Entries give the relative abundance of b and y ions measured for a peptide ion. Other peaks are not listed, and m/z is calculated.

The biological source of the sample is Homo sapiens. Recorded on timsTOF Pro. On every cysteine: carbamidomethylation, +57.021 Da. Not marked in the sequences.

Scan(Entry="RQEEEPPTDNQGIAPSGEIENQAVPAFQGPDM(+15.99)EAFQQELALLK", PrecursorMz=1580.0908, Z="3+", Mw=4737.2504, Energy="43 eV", peaks={557.40: (100.0, "y5+"), 1565.72: (72.4, "b14+"), 853.43: (62.6, "y15++"), 1594.25: (61.0, "b30++"), 414.21: (45.5, "b3+"), 672.29: (41.5, "b5+"), 1295.60: (35.0, "b24++"), 1453.18: (7.3, "b27++")})

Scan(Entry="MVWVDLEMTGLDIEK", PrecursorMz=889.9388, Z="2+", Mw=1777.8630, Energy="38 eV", peaks={906.46: (100.0, "y8+"), 417.20: (84.8, "b3+"), 1035.50: (83.4, "y9+"), 231.12: (75.3, "b2+"), 873.42: (75.3, "b7+"), 516.26: (70.4, "b4+"), 276.16: (60.5, "y2+"), 389.24: (59.2, "y3+"), 775.42: (48.0, "y7+"), 504.27: (44.4, "y4+"), 674.37: (31.8, "y6+"), 1362.68: (29.6, "y12+"), 631.29: (25.1, "b5+"), 744.37: (24.7, "b6+"), 617.35: (20.6, "y5+"), 1148.59: (19.7, "y10+"), 1263.61: (17.5, "y11+"), 1004.46: (9.4, "b8+")})

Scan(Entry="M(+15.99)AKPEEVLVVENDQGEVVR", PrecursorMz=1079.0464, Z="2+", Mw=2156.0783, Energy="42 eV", peaks={1045.49: (100.0, "y9+"), 916.45: (98.1, "y8+"), 801.38: (72.4, "b7+"), 559.32: (58.1, "y5+"), 802.41: (57.1, "y7+"), 687.38: (51.4, "y6+"), 1144.56: (42.8, "y10+")})

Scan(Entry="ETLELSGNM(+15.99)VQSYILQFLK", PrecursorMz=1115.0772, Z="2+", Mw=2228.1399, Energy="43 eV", peaks={344.18: (100.0, "b3+"), 586.31: (93.5, "b5+"), 673.34: (75.5, "b6+"), 535.32: (57.6, "y4+"), 991.44: (55.4, "b9+"), 648.41: (45.3, "y5+"), 1011.59: (33.1, "y8+")})

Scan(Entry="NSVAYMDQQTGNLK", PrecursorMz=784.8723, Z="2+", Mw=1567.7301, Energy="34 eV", peaks={301.15: (100.0, "b3+"), 372.19: (84.8, "b4+"), 260.20: (82.3, "y2+"), 532.31: (71.5, "y5+"), 431.26: (65.2, "y4+"), 666.29: (59.5, "b6+"), 1037.44: (50.0, "b9+"), 781.32: (42.4, "b7+"), 1309.55: (36.7, "b12+"), 903.45: (36.1, "y8+"), 535.25: (35.4, "b5+"), 909.38: (33.5, "b8+"), 660.37: (31.6, "y6+"), 1034.49: (31.6, "y9+"), 788.43: (30.4, "y7+"), 1268.59: (29.1, "y11+"), 1367.66: (20.9, "y12+"), 1197.56: (8.2, "y10+")})

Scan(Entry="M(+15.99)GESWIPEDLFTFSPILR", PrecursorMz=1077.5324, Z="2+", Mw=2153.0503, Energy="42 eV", peaks={288.20: (100.0, "y2+"), 334.11: (37.1, "b3+"), 607.22: (32.0, "b5+"), 1434.76: (25.9, "y12+"), 585.37: (25.4, "y5+"), 720.30: (25.4, "b6+"), 1174.51: (23.4, "b10+"), 732.44: (11.2, "y6+")})